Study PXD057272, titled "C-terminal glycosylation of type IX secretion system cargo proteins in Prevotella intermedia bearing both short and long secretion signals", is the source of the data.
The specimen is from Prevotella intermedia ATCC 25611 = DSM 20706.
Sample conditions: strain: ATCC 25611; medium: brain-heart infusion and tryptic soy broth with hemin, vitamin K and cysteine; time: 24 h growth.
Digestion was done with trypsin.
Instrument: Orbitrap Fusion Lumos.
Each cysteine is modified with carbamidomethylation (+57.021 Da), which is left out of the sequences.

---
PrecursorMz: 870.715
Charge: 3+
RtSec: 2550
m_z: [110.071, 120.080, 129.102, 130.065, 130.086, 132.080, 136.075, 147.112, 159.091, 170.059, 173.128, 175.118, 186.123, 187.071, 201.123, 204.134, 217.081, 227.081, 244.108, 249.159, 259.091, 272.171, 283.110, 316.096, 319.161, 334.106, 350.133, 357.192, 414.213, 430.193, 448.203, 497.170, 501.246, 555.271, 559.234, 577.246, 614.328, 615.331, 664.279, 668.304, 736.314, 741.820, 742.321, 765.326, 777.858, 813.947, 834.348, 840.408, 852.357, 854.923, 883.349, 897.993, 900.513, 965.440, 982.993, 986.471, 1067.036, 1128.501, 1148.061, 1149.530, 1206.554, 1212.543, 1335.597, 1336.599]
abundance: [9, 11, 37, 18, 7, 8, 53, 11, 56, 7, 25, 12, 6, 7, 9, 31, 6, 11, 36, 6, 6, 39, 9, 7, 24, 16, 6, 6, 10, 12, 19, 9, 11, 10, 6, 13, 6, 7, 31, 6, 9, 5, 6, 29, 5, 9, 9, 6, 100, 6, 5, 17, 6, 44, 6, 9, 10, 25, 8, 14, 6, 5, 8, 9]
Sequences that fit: {"WGLGWKEEYGEM(+15.99)YLSTSEEDGK": 0.99}
Mods: oxidation on M12 | Calculated mass: 2609.1268 Da | Explained intensity: 76% | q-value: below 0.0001 | Measured neutral mass: 2609.123 Da | Residues whose order the peaks leave open: W1-G2, W5-E8
Peak labels: 129.102 y1-H2O, 130.086 y1-NH3, 136.075 imm. Y, 147.112 y1, 159.091 imm. W, 173.128 int. LS-CO, 186.123 y2-H2O, 187.071 int. GE, 201.123 int. LS, 204.134 y2, 217.081 int. SE, 244.108 b2, 259.091 int. EE, 316.096 int. GEM(+15.99)-H2O, 319.161 y3, 334.106 int. GEM(+15.99), 350.133 int. EYG, 357.192 b3, 414.213 b4, 430.193 y4-H2O, 448.203 y4, 497.170 int. YGEM(+15.99), 501.246 int. GWKE, 559.234 y5-H2O, 577.246 y5, 664.279 y6, 668.304 b11 2+, 741.820 b12 2+, 742.321 b12 2+ isotope, 765.326 y7, 834.348 y8-H2O, 840.408 b7-NH3, 852.357 y8, 965.440 y9, 986.471 b8, 1128.501 y10, 1149.530 b9, 1206.554 b10, 1335.597 b11, 1336.599 b11 isotope